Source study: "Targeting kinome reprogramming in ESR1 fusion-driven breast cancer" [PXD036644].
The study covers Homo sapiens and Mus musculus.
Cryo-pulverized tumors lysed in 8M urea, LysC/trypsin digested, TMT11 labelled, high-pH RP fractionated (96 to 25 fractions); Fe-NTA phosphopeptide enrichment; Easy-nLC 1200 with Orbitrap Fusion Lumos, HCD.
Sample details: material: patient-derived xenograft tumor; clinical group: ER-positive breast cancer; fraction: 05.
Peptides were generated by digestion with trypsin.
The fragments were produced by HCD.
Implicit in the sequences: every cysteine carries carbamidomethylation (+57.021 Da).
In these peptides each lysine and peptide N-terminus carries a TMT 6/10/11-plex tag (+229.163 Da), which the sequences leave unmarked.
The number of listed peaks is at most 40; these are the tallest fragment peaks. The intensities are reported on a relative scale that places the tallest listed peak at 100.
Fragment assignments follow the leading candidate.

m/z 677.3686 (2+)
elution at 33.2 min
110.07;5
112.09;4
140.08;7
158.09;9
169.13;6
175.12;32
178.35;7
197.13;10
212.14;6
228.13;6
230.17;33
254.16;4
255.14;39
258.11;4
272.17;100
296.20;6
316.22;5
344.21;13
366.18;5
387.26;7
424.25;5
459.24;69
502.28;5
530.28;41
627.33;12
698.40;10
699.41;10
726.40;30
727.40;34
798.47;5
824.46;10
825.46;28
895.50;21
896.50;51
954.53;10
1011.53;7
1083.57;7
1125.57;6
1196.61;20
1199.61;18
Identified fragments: y1+ +R 175.12 | y2+ +P 272.17 | y7+ 824.46 | y8+ +A 895.50 | b1+ +N 344.21 | b2+ +D 459.24 | b3+ +A 530.28 | b4+ +P 627.33 | b5+ +V 726.40 | b6+ +V 825.46 | y1-NH3+ 158.09 | y2-H2O+ 254.16 | y2-NH3+ 255.14 | a1+ 316.22 | a3+ 502.28 | a5+ 698.40 | internal PV-CO 169.13 | internal PV 197.13 | internal VQ 228.13 | internal QE 258.11 | internal PVV 296.20 | internal PVVQ 424.25 | immonium R-NH3 112.09 | cleaved tag 230.17
Likeliest peptide: NDAPVVQEPR
Est. probability: 0.99
Chemical formula: C55[13C]4H97N16[15N]O19 | Calculated mass: 1352.7251 Da | Mass error: -1.8 ppm | Observed mass: 1352.723 Da